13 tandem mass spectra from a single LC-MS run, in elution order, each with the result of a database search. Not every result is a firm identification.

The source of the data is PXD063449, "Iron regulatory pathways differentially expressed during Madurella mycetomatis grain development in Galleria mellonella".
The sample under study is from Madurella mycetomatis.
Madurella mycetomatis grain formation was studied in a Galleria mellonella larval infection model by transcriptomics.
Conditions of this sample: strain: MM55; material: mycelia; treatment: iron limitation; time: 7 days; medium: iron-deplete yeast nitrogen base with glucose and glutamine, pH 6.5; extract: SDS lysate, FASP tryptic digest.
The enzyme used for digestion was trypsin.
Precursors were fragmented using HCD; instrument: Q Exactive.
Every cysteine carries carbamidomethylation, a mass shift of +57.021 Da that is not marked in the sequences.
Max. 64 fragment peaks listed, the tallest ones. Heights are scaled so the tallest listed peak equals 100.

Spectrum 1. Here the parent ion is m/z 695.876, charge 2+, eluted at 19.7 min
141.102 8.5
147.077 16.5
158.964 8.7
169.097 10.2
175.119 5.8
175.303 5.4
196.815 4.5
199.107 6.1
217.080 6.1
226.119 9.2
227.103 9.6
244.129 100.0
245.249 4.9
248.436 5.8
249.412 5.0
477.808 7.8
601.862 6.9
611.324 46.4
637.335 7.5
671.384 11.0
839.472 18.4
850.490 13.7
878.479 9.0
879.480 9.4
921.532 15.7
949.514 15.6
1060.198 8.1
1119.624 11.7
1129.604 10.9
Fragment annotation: 147.077: y1; 244.129: y2; 611.324: b5; 878.479: b8; 949.514: b9; 227.103: y2-NH3; 226.119: b2-NH3; 1129.604: b11-H2O; 850.490: a8; 141.102: internal PA-CO; 169.097: internal PA; 199.107: internal PT; 879.480: b8 13C
Likeliest peptide: NKRPDPAVAPTPQ
Estimated confidence: fairly high, 90%
Elemental formula: C60H99N19O19
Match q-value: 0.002
Species: Madurella mycetomatis
Precursor neutral mass: 1389.737 Da

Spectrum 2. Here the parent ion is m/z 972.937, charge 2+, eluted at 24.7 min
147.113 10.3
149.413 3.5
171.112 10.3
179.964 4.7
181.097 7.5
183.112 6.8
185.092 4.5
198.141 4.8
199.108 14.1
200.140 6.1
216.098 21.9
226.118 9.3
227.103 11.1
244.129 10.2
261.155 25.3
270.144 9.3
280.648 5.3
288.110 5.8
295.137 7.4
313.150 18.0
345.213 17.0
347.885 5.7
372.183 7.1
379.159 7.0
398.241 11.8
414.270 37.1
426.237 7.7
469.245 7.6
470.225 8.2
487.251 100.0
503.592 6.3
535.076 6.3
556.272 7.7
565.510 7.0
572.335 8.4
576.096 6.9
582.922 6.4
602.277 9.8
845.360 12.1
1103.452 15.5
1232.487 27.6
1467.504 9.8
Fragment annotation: 147.113: y1; 261.155: y2; 487.251: y4; 602.277: y5; 845.360: y7; 1103.452: y9; 1232.487: y10; 244.129: y2-NH3; 372.183: y3-H2O; 469.245: y4-H2O; 470.225: y4-NH3; 183.112: b2-H2O; 270.144: b3-H2O; 171.112: internal PT-CO; 181.097: internal PT-H2O; 185.092: internal SP; 199.108: internal PT; 216.098: internal TN; 227.103: internal PE; 313.150: internal PTN; 426.237: internal PTNI
Likeliest peptide: VTSPTNIEEENEDPENK
Estimated confidence: fairly high, 90%
Elemental formula: C79H125N21O36
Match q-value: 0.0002
Species: Madurella mycetomatis
Precursor neutral mass: 1943.859 Da

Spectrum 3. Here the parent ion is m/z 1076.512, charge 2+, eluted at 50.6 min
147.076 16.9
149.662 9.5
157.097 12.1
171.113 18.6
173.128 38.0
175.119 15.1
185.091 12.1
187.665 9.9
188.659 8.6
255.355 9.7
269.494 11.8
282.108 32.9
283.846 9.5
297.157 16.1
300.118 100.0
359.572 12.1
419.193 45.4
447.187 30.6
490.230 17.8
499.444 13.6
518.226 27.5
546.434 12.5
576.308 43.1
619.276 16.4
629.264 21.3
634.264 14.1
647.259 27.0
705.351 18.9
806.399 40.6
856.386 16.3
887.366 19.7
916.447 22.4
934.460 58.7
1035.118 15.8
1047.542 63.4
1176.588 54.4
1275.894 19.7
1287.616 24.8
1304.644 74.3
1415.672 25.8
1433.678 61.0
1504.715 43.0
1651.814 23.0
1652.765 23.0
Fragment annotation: 175.119: y1; 576.308: y5; 705.351: y6; 806.399: y7; 934.460: y8; 1047.542: y9; 1176.588: y10; 1304.644: y11; 1433.678: y12; 1504.715: y13; 916.447: y8-H2O; 1287.616: y11-NH3; 1415.672: y12-H2O; 173.128: a2; 157.097: internal PS-CO; 185.091: internal PS; 282.108: internal PSD-H2O; 300.118: internal PSD; 447.187: internal PSDF; 518.226: internal PSDFA
Likeliest peptide: TVPSDFAEQEIQTETQTAR with an M+1 precursor
Estimated confidence: high, 99%
Elemental formula: C90H143N25O36
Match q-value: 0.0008
Species: Madurella mycetomatis
Precursor neutral mass: 2151.009 Da (M+1 peak)

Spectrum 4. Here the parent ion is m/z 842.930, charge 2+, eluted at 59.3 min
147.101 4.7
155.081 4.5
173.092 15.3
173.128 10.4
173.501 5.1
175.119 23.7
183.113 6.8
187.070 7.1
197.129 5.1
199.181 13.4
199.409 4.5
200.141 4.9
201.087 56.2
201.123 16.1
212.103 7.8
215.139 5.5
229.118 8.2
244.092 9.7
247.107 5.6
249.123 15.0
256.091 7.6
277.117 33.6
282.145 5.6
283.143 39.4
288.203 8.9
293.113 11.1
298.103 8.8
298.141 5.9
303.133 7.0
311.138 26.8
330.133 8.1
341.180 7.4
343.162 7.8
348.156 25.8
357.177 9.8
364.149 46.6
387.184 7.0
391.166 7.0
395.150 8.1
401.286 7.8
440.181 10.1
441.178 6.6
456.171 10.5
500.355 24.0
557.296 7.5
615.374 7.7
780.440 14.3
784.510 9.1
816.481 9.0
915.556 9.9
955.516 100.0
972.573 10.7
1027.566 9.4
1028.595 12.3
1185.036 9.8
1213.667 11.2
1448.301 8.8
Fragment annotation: 175.119: y1; 288.203: y2; 401.286: y3; 500.355: y4; 615.374: y5; 955.516: y8; 187.070: b2; 387.184: b4; 256.091: b3-H2O; 343.162: internal LDN; 456.171: internal PNED
Likeliest peptide: EGSLDNIPNEDVLLR with an M+1 precursor
Estimated confidence: fairly high, 95%
Elemental formula: C71H118N20O27
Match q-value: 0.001
Species: Madurella mycetomatis
Precursor neutral mass: 1683.845 Da (M+1 peak)

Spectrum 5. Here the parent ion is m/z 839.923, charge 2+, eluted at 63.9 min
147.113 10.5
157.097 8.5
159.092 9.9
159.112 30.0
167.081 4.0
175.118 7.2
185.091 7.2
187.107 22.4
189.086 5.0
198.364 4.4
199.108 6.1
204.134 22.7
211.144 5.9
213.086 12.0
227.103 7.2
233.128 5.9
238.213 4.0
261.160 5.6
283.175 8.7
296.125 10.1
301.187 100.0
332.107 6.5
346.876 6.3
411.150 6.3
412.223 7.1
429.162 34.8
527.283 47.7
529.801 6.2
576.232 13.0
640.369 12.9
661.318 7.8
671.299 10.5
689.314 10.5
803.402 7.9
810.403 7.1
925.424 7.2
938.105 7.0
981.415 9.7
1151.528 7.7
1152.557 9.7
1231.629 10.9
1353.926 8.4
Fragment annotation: 147.113: y1; 204.134: y2; 301.187: y3; 527.283: y5; 640.369: y6; 1231.629: y11; 187.107: b2; 283.175: y3-H2O; 412.223: y4-H2O; 159.112: a2; 157.097: internal PS-CO; 167.081: internal PS-H2O; 185.091: internal PS; 199.108: internal PE-CO; 211.144: internal LP; 227.103: internal PE; 261.160: internal FL; 332.107: internal SED; 429.162: internal PSED; 576.232: internal PSEDF; 689.314: internal PSEDFL
Likeliest peptide: SVYPSEDFLLPEPGK with an M+1 precursor
Estimated confidence: high, 99%
Elemental formula: C78H116N16O25
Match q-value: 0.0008
Species: Madurella mycetomatis
Precursor neutral mass: 1677.831 Da (M+1 peak)

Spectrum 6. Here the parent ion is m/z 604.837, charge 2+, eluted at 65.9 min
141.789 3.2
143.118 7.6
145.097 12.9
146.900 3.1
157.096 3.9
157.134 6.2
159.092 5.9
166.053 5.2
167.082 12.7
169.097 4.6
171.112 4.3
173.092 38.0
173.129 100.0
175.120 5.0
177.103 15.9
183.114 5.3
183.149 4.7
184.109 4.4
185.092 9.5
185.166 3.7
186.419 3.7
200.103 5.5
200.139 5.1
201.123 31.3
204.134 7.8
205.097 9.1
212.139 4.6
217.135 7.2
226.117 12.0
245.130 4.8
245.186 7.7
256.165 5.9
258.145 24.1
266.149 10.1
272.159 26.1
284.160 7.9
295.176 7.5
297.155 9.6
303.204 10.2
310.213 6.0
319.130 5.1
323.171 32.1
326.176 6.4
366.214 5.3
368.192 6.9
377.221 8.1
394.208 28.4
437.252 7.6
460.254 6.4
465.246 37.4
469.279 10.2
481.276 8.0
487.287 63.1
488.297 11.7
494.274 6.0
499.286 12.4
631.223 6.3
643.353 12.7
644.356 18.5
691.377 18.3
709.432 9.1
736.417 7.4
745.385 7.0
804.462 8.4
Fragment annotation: 204.134: y2; 303.204: y3; 487.287: y5; 691.377: y7; 804.462: y8; 201.123: b2; 258.145: b3; 469.279: y5-H2O; 183.114: b2-H2O; 173.129: a2; 266.149: internal PSV-H2O; 284.160: internal PSV; 465.246: internal FIGF
Likeliest peptide: SIGFIGFPSVGK
Estimated confidence: high, 99%
Elemental formula: C58H89N13O15
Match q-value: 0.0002
Species: Madurella mycetomatis
Precursor neutral mass: 1207.659 Da

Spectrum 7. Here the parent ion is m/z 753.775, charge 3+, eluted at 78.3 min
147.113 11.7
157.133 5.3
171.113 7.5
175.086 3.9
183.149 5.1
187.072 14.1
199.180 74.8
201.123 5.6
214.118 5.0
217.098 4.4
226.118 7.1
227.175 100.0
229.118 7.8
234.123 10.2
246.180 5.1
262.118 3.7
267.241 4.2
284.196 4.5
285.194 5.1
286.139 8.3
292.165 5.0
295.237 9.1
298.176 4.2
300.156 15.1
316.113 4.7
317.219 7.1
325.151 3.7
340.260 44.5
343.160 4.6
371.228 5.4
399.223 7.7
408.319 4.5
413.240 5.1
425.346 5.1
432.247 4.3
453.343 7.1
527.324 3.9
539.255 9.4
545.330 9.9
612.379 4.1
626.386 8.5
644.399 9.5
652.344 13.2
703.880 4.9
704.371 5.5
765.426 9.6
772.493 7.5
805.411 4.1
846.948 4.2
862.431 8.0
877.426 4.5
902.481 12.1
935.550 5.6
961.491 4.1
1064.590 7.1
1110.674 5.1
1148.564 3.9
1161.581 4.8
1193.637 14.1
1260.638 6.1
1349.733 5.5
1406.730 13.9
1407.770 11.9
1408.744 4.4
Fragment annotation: 147.113: y1; 246.180: y2; 317.219: y3; 432.247: y4; 545.330: y5; 644.399: y6; 772.493: y7; 935.550: y8; 1064.590: y9; 1193.637: y10; 1349.733: y12; 703.880: y13 2+; 227.175: b2; 340.260: b3; 453.343: b4; 527.324: y5-H2O; 626.386: y6-H2O; 199.180: a2; 425.346: a4; 171.113: internal LG; 187.072: internal GE; 201.123: internal EV-CO; 214.118: internal VGG; 229.118: internal EV; 284.196: internal LLG; 286.139: internal GEV; 292.165: internal YK; 300.156: internal LGE; 343.160: internal GEVG; 399.223: internal LGEV; 413.240: internal LLGE
Likeliest peptide: ILLLLGEVGGVEEYKVIDAVK with an M+2 precursor
Estimated confidence: high, 99%
Elemental formula: C105H177N23O31
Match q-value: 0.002
Species: Madurella mycetomatis
Precursor neutral mass: 2258.303 Da (M+2 peak)

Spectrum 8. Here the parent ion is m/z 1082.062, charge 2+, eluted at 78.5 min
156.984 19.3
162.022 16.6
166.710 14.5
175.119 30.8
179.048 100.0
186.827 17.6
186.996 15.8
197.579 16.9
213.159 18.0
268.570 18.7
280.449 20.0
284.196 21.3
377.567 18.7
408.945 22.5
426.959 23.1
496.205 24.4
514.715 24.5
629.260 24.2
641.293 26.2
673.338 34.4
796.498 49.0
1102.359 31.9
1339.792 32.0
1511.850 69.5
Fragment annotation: 179.048: y1; 284.196: b3; 796.498: b8; 1339.792: b13; 1511.850: b15
Likeliest peptide: GLLGSVIRPGYILGDSETGVC
Estimated confidence: fairly high, 90%
Elemental formula: C94H155N25O31S
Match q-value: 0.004
Species: Madurella mycetomatis
Precursor neutral mass: 2162.109 Da

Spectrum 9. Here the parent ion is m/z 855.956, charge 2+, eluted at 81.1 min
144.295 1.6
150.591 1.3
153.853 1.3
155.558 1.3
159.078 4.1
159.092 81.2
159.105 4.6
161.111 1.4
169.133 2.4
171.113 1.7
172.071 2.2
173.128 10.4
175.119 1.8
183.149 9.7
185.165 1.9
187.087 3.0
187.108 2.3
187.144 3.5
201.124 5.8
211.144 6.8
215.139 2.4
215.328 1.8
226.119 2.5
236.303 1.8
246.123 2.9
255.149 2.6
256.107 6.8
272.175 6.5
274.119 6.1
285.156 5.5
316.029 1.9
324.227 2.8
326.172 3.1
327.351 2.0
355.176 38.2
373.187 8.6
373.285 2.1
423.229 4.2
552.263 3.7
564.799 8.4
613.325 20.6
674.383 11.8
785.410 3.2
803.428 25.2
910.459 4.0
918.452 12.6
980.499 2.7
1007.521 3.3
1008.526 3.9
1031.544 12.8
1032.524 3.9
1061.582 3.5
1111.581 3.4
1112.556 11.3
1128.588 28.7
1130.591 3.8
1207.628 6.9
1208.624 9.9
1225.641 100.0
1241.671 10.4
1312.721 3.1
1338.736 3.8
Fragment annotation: 674.383: y6; 803.428: y7; 918.452: y8; 1031.544: y9; 1128.588: y10; 564.799: y10 2+; 1225.641: y11; 613.325: y11 2+; 1338.736: y12; 187.108: b2; 373.187: b3; 201.124: y2-H2O; 785.410: y7-H2O; 1207.628: y11-H2O; 1208.624: y11-NH3; 355.176: b3-H2O; 183.149: internal LP-CO; 211.144: internal LP; 246.123: internal SW-CO; 256.107: internal SW-H2O; 274.119: internal SW; 326.172: internal PLD; 552.263: internal PPLDE; 159.092: immonium W
Likeliest peptide: VSWLPPLDEGRLESL
Estimated confidence: high, 99%
Elemental formula: C78H123N19O24
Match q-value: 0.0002
Species: Madurella mycetomatis
Precursor neutral mass: 1709.897 Da

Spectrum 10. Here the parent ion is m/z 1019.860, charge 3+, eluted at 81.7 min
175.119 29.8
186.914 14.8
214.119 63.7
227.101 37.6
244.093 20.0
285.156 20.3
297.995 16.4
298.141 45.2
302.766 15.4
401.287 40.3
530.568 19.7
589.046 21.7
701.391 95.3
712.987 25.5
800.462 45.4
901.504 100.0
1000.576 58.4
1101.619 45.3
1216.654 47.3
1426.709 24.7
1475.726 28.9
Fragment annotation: 175.119: y1; 401.287: y3; 701.391: y6; 800.462: y7; 901.504: y8; 1000.576: y9; 1101.619: y10; 1216.654: y11; 214.119: b2; 285.156: b3; 227.101: internal PE; 244.093: internal NE; 298.141: internal APE
Likeliest peptide: VNAPEAGTIKEFLVNEEDTVTVGQDLLR
Estimated confidence: fairly high, 90%
Elemental formula: C133H217N35O47
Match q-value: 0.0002
Species: Madurella mycetomatis
Precursor neutral mass: 3056.558 Da

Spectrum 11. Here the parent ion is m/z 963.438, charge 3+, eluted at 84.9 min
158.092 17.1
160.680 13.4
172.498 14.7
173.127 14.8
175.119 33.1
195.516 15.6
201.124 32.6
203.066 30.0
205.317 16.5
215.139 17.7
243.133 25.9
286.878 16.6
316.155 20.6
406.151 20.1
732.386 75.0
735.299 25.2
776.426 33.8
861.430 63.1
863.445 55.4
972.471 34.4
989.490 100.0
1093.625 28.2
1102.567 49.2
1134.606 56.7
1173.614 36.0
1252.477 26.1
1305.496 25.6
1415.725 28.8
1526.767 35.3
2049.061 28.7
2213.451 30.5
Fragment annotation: 175.119: y1; 732.386: y6; 861.430: y7; 989.490: y8; 1102.567: y9; 1173.614: y10; 1415.725: y12; 203.066: b2; 316.155: b3; 158.092: y1-NH3; 972.471: y8-NH3; 1526.767: y13-H2O; 173.127: internal SL-CO; 201.124: internal SL; 215.139: internal IE-CO; 243.133: internal IE
Likeliest peptide: SDIEEAMAQDHDELEALQESLEEVR with an M+2 precursor
Estimated confidence: fairly high, 90%
Elemental formula: C118H188N32O50S
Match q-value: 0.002
Species: Madurella mycetomatis
Precursor neutral mass: 2887.292 Da (M+2 peak)

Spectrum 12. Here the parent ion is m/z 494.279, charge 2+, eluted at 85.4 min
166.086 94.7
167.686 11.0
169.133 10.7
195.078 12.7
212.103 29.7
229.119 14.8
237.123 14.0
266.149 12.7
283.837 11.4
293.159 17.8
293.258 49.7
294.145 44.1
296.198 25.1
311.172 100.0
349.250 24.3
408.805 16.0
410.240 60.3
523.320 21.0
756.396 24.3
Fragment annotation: 166.086: y1; 237.123: y2; 212.103: b2; 311.172: b3; 410.240: b4; 523.320: b5; 195.078: b2-NH3; 293.159: b3-H2O; 294.145: b3-NH3; 229.119: internal LD; 296.198: internal PVV
Likeliest peptide: NPVVILDAF
Estimated confidence: high, 99%
Elemental formula: C47H74N10O13
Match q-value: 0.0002
Species: Madurella mycetomatis
Precursor neutral mass: 986.543 Da

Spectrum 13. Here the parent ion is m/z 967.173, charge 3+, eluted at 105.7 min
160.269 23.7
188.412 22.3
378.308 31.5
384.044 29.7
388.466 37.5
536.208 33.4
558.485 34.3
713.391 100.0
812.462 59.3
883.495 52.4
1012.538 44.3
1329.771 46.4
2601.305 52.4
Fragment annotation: 713.391: y7; 812.462: y8; 883.495: y9; 1012.538: y10
Likeliest peptide: VLEDALAVQEAGCFAVVLEAVPAEVAAR with an M+2 precursor
Estimated confidence: low, 55%
Also possible: other [low, 45%]
Precursor neutral mass: 2898.497 Da (M+2 peak)